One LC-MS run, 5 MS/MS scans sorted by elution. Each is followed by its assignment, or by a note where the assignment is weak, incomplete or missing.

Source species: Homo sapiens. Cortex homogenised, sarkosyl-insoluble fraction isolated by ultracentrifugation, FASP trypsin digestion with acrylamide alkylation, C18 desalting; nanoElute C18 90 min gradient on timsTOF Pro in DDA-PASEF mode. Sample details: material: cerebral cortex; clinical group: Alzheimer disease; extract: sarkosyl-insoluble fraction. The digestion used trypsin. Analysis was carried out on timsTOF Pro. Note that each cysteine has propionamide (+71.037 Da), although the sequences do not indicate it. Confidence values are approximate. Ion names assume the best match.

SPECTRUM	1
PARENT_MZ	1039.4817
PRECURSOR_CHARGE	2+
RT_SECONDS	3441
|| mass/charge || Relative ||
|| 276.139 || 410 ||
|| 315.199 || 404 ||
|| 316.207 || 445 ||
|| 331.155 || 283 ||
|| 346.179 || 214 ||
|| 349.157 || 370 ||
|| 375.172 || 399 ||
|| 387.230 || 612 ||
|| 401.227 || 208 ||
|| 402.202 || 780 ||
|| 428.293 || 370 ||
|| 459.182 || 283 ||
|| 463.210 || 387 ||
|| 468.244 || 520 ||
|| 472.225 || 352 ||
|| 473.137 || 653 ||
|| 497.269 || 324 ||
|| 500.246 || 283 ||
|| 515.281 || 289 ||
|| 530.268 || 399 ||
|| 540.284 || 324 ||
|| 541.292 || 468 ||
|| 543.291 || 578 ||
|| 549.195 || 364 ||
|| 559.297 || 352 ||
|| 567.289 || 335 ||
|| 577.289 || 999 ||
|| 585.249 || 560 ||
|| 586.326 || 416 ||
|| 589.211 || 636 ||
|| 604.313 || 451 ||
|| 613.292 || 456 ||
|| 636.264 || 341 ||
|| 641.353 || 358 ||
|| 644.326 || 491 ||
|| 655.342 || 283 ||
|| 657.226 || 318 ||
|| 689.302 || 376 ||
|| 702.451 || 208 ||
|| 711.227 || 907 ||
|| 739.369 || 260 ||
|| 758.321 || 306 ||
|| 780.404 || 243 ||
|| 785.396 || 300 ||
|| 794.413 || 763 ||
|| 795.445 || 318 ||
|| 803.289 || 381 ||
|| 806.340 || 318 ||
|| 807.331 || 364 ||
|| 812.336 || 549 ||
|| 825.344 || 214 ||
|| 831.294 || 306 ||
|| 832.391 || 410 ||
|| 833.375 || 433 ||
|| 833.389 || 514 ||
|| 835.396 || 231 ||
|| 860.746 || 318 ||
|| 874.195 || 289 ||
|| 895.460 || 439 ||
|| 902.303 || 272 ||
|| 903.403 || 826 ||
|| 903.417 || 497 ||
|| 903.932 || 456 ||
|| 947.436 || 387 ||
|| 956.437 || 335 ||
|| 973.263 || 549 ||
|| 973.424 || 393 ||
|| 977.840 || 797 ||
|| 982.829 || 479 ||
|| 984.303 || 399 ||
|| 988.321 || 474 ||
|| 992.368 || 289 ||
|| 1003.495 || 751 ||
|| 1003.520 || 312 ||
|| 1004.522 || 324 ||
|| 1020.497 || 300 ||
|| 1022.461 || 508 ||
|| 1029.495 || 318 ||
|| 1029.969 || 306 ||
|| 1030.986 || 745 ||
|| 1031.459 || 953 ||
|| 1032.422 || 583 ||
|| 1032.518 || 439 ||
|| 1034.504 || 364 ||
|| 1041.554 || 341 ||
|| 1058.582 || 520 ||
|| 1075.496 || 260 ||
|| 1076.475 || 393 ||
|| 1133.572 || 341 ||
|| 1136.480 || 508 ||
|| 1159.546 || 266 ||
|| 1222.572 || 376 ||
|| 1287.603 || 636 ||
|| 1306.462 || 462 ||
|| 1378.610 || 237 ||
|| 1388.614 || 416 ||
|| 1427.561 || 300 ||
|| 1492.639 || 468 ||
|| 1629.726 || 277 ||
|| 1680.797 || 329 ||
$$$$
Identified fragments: nothing assigned
Interpretation: none found

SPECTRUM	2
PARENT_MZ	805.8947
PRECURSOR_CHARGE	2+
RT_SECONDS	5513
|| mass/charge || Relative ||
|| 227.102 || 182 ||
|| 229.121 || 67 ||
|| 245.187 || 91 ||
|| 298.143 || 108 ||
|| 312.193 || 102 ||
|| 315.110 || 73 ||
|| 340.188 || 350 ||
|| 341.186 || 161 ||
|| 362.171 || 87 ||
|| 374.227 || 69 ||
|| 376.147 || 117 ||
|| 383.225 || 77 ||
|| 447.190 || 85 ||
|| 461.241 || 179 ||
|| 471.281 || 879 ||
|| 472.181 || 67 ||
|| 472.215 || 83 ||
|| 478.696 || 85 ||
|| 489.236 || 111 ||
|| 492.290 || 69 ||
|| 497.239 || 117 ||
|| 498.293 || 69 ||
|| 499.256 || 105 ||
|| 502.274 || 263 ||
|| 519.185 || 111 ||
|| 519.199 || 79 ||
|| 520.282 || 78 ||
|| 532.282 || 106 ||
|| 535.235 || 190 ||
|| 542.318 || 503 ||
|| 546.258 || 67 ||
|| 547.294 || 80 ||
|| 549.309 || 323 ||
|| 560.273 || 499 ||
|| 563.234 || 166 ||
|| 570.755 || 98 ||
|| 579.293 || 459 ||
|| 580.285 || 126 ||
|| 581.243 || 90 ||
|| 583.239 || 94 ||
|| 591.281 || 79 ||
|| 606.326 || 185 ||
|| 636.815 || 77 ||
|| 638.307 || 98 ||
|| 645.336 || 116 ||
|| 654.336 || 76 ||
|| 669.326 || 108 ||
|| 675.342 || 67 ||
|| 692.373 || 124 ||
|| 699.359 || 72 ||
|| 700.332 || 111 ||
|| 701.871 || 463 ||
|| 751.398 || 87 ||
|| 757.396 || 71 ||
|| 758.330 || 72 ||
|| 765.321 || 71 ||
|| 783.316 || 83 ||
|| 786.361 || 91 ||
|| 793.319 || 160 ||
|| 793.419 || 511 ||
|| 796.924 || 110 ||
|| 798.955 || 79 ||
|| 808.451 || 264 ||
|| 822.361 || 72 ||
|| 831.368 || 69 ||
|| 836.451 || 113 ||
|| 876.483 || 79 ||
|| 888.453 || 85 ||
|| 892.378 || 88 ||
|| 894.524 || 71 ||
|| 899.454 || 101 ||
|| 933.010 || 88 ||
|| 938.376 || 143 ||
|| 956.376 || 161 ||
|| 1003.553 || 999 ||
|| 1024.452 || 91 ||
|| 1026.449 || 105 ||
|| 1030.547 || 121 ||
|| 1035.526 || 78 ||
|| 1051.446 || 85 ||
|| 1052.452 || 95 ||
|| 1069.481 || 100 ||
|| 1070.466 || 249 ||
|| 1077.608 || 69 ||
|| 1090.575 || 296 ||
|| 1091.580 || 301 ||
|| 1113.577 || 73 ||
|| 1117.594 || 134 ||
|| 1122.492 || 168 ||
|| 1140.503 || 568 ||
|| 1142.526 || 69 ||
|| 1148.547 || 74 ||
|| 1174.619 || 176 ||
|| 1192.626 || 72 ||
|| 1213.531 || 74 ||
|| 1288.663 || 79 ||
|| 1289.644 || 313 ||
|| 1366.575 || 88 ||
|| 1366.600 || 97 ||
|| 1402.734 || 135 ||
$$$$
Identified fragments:
m/z 245.187: y(2)
m/z 374.227: y(3)
m/z 471.281: y(4)
m/z 542.318: y(5)
m/z 1030.547: y(9)
m/z 581.243: b(5)
m/z 793.319: b(7)
m/z 956.376: b(8)
m/z 1140.503: b(10)
m/z 1366.600: b(12)
m/z 1113.577: y(10)-H2O
m/z 563.234: b(5)-H2O
m/z 938.376: b(8)-H2O
m/z 1122.492: b(10)-H2O
m/z 765.321: a(7)
m/z 340.188: internal PEI
m/z 489.236: internal PDYI
m/z 560.273: internal PDYIA
Interpretation: TFCGTPDYIAPEII (possible); alternatively TFCGTPDYIAPEIL (possible)

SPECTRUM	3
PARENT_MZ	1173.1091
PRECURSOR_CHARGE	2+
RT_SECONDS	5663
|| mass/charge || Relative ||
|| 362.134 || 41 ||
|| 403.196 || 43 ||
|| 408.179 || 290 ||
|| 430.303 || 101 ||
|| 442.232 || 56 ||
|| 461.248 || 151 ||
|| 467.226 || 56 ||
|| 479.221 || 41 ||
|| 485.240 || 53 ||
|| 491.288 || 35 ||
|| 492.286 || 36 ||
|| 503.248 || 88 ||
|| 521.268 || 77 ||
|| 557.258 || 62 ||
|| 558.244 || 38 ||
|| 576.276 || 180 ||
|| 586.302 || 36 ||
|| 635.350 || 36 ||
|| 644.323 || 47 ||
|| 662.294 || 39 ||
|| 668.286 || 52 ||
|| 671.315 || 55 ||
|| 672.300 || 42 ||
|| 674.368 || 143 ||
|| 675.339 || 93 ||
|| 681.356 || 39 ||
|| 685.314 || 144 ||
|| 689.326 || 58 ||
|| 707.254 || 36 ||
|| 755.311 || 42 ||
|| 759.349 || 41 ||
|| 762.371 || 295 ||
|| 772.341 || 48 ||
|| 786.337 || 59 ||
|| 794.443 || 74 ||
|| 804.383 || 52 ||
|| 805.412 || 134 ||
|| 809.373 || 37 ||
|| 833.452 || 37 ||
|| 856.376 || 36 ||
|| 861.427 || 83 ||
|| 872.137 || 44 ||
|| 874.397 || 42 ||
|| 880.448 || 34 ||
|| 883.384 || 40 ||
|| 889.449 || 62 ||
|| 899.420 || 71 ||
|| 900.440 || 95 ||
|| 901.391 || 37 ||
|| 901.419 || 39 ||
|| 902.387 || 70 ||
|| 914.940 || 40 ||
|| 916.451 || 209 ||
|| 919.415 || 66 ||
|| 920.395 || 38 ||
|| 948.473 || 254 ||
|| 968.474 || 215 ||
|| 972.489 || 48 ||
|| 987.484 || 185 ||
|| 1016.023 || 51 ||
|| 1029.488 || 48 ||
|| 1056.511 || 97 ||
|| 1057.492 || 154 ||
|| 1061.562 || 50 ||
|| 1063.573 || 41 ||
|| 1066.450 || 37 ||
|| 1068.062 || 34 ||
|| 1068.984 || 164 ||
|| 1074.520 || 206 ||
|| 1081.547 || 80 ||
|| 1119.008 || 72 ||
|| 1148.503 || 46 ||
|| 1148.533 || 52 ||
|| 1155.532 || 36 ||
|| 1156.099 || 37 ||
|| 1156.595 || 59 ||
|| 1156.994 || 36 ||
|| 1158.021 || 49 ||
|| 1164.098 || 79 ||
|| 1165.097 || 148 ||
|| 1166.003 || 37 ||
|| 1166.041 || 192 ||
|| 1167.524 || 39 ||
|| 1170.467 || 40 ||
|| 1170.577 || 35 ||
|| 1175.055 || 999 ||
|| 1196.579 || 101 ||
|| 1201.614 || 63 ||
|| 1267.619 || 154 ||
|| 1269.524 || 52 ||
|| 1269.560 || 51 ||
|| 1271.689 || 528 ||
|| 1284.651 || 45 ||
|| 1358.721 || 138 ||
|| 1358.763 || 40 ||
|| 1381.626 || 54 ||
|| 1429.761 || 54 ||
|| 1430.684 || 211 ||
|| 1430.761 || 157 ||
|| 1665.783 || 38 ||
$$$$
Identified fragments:
m/z 461.248: y(4)
m/z 576.276: y(5)
m/z 675.339: y(6)
m/z 762.371: y(7)
m/z 861.427: y(8)
m/z 948.473: y(9)
m/z 1061.562: y(10)
m/z 1271.689: y(12)
m/z 1358.721: y(13)
m/z 1429.761: y(14)
m/z 1016.023: y(19)^2
m/z 503.248: b(5)
m/z 689.326: b(6)
m/z 916.451: b(8)
m/z 987.484: b(9)
m/z 1074.520: b(10)
m/z 1284.651: b(12)
m/z 485.240: b(5)-H2O
m/z 671.315: b(6)-H2O
m/z 672.300: b(6)-NH3
m/z 786.337: b(7)-NH3
m/z 899.420: b(8)-NH3
m/z 1056.511: b(10)-H2O
m/z 1057.492: b(10)-NH3
m/z 1267.619: b(12)-NH3
m/z 1164.098: prec-H2O^2
Interpretation: NVTSTWNLASPLLSVSVDGTQR (confident)

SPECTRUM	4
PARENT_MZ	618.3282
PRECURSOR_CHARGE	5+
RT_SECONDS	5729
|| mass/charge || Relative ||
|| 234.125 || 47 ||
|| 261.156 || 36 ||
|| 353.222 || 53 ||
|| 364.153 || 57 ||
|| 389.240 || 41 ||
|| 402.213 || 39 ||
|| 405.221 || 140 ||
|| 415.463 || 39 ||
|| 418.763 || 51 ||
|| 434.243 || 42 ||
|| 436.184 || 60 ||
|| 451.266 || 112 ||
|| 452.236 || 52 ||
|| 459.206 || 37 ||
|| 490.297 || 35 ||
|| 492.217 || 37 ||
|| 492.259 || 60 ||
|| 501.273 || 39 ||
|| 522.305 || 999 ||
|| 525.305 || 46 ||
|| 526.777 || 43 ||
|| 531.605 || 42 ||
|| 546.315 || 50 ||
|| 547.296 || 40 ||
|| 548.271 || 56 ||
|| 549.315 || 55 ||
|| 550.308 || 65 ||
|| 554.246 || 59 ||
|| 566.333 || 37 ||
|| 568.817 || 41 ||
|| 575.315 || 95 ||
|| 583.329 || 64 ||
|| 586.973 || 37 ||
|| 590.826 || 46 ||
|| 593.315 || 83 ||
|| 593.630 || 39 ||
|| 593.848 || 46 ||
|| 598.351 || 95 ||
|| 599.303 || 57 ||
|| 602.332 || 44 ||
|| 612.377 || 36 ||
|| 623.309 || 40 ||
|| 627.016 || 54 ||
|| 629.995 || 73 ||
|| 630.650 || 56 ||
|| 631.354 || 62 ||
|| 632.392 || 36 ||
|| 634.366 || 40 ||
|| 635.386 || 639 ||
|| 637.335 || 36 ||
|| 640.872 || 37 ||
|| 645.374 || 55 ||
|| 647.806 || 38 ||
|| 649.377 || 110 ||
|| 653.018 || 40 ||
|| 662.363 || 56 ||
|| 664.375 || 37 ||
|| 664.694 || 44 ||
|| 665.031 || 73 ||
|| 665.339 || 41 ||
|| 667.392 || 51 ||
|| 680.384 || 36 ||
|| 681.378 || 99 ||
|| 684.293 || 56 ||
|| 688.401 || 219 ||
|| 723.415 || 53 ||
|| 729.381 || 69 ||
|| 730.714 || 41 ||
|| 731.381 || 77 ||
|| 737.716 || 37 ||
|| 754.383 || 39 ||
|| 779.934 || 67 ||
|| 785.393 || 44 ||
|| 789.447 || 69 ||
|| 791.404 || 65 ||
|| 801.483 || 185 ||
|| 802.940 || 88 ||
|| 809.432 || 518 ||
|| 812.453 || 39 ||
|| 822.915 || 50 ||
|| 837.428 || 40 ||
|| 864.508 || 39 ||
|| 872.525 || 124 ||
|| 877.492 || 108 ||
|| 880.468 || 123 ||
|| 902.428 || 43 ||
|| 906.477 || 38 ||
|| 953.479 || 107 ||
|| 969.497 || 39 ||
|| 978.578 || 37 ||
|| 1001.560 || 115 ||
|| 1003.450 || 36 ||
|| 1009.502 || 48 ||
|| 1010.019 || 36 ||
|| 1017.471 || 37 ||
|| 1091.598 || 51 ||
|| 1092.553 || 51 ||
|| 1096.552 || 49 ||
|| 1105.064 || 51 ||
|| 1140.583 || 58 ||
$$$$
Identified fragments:
m/z 451.266: y(3)
m/z 522.305: y(4)
m/z 635.386: y(5)
m/z 809.432: y(6)
m/z 405.221: y(6)^2
m/z 880.468: y(7)
m/z 1096.552: y(9)
m/z 549.315: b(5)
m/z 864.508: b(8)
m/z 546.315: b(10)^2
m/z 664.694: b(18)^3
m/z 434.243: y(3)-NH3
m/z 779.934: b(14)-NH3^2
m/z 598.351: internal PHIHL
m/z 665.031: b(18)^3 13C
Interpretation: SKPVHTTILNPHIHLMGDESACIAYIR (probable)

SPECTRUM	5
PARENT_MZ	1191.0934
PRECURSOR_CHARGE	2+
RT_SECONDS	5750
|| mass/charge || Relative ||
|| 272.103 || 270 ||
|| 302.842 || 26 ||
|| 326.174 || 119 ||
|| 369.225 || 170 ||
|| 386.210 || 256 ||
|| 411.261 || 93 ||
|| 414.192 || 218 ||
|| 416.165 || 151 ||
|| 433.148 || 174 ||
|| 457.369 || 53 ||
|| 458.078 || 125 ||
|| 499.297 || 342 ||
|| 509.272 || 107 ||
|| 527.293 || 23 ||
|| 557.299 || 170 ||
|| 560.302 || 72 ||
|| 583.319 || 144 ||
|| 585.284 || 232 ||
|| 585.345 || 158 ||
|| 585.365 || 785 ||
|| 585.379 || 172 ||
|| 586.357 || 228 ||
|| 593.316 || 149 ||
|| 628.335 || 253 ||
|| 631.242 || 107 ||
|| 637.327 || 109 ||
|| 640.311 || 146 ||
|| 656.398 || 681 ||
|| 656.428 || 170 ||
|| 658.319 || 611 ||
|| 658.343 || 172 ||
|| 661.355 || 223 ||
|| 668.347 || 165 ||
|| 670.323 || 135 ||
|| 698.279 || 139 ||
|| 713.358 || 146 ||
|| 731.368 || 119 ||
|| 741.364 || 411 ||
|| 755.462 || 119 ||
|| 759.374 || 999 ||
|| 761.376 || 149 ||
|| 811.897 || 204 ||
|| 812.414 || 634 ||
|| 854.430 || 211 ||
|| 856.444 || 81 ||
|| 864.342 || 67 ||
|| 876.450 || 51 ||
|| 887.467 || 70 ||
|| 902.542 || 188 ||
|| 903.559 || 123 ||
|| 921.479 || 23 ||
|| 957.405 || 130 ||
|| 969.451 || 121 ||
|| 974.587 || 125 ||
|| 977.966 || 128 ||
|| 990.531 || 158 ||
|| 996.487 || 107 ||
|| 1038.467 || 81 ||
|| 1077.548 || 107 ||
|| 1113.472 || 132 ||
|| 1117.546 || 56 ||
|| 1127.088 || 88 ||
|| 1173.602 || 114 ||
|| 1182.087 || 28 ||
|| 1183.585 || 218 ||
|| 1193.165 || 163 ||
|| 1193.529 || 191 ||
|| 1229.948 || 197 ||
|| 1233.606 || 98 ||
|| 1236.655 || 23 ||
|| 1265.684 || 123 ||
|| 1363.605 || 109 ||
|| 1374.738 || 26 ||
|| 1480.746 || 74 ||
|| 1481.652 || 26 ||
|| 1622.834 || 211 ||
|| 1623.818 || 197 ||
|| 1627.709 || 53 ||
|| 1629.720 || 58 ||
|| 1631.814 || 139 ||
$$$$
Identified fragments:
m/z 585.365: y(5)
m/z 656.398: y(6)
m/z 755.462: y(7)
m/z 902.542: y(8)
m/z 1622.834: y(14)
m/z 414.192: b(4)
m/z 658.319: b(6)
m/z 759.374: b(7)
m/z 1193.529: b(10)
m/z 509.272: b(5)-H2O
m/z 640.311: b(6)-H2O
m/z 741.364: b(7)-H2O
m/z 1182.087: prec-H2O^2
m/z 326.174: internal PEV
Interpretation: ENGLLMTPCYTANFVAPEVLK (likely)